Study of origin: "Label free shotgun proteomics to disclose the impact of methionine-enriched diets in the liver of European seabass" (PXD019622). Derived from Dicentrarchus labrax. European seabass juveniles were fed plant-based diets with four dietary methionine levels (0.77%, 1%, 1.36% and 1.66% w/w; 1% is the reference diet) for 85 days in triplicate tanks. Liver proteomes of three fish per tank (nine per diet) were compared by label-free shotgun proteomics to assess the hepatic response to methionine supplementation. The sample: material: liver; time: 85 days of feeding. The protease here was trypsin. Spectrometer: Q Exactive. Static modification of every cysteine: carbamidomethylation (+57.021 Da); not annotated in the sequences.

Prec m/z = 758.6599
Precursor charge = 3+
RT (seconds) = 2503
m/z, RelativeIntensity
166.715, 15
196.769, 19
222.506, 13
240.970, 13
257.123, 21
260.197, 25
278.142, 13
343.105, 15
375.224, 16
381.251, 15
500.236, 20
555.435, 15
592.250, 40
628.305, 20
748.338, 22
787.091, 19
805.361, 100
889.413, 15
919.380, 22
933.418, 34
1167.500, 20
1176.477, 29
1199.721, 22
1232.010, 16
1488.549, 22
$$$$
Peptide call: VRENEMCTSSFQGGVGACER
P(correct): 90%
Chemical formula: C89H144N30O34S3
Calculated mass: 2272.9623 Da
Error: -2.0 ppm
Species: Dicentrarchus labrax
Measured neutral mass: 2272.958 Da
Order not shown by the fragments: V1-E5, M6-C7, T8-F11, G14-V15, G16-R20
Fragment assignments: 592.25 is y5, 628.31 is b5, 748.34 is y7, 805.36 is y8, 919.38 is b7, 933.42 is y9, 1176.48 is b10-18